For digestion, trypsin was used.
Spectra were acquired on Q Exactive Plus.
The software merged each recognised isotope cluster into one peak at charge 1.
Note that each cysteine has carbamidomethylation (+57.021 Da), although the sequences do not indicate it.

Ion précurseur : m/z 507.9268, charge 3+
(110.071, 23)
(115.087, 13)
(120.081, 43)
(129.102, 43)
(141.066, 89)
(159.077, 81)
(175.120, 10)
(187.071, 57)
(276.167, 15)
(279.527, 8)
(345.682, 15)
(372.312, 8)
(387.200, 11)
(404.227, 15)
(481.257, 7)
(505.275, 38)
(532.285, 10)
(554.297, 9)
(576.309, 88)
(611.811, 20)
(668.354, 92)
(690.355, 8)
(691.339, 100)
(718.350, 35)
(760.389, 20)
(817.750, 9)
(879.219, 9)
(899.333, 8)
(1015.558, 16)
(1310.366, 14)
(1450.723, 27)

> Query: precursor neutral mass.
Neutral mass = 3 × (m/z − 1.00728) = 1520.759 Da.

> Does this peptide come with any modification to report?
None.

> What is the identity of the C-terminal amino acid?
Arginine, written R.

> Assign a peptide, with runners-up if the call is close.
1. ADLDRFIDATQTR, 0.99

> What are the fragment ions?
  120.081 Imm-F
  159.077 a2+
  175.120 y1+
  187.071 b2+
  276.167 y2+
  387.200 y3-NH3+
  404.227 y3+
  505.275 y4+
  532.285 int(LDRF)
  554.297 y9++
  576.309 y5+
  611.811 y10++
  668.354 y11++
  690.355 a6+
  691.339 y6+
  718.350 b6+
  1450.723 y12+

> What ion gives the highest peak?
The identity of the m/z 691.339 peak is y6+: the last 6 residues (DATQTR), charge 1+.

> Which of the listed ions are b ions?
b2 and b6.

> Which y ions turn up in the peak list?
y1, y2, y3, y4, y5, y6, y9, y10, y11 and y12.

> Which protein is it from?
Argininosuccinate synthase (argG, A0A060HL48), residues 325 to 337.